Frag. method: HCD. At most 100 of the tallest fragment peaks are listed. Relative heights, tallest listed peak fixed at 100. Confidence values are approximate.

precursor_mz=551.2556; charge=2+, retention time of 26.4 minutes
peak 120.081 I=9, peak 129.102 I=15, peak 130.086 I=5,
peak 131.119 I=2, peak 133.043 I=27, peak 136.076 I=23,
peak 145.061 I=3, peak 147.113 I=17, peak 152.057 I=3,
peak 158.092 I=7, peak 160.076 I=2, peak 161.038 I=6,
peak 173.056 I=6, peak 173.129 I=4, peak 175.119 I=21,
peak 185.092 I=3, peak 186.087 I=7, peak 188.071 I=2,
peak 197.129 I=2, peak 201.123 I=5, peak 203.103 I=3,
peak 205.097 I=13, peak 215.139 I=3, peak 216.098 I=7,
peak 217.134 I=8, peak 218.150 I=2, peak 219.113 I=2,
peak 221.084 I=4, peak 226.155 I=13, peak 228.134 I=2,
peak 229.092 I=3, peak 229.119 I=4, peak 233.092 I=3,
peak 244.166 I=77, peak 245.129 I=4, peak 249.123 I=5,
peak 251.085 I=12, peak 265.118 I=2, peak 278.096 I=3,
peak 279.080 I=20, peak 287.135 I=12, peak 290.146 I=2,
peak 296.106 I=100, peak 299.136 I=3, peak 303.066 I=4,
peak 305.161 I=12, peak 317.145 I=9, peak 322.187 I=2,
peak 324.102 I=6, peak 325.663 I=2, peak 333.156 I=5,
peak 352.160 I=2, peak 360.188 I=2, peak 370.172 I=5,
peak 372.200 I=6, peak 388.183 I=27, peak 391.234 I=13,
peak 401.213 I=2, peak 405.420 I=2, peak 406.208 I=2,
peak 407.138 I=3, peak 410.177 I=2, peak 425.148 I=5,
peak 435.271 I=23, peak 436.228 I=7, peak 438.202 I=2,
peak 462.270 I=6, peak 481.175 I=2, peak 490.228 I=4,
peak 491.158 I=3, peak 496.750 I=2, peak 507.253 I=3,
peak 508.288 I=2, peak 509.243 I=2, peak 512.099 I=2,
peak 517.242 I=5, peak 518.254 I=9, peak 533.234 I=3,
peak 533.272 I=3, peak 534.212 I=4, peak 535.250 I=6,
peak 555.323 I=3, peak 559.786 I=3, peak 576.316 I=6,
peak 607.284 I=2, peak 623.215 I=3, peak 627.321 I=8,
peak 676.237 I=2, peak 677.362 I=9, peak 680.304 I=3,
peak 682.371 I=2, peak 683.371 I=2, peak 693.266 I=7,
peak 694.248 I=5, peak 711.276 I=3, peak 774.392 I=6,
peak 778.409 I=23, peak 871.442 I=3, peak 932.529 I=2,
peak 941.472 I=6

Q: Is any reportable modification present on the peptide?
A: Yes, as follows: carbamidomethylation on C1.

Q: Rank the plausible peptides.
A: C[Carbamidomethyl]YTTNAFPK
Estimated confidence: 99%

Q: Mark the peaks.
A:
mz,ion
147.113,y1+ +K
244.166,y2+ +P
391.234,y3+ +F
462.270,y4+ +A
576.316,y5+ +N
677.362,y6+ +T
778.409,y7+ +T
941.472,y8+ +Y
324.102,b2+ +C[Carbamidomethyl]Y
425.148,b3+ +T
711.276,b6+ +TNA
129.102,y1-H2O+
130.086,y1-NH3+
226.155,y2-H2O+
407.138,b3-H2O+
623.215,b5-NH3+
693.266,b6-H2O+
694.248,b6-NH3+
133.043,a1+
296.106,a2+
158.092,NA-CO internal
185.092,TT-H2O internal
186.087,NA internal
203.103,TT internal
216.098,TN internal
217.134,FP-CO internal
219.113,AF internal
245.129,FP internal
265.118,YT internal
287.135,TNA internal
299.136,TTN-H2O internal
317.145,TTN internal
333.156,NAF internal
388.183,TTNA internal
120.081,imm(F)
136.076,imm(Y)

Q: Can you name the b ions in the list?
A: b2, b3 and b6.

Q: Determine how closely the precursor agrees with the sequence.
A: Compared with the calculated m/z (551.2553), the error amounts to +0.5 ppm.

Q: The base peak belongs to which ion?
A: What appears at m/z 296.106 is a2+, namely the first 2 residues (CY), charge 1+, minus CO.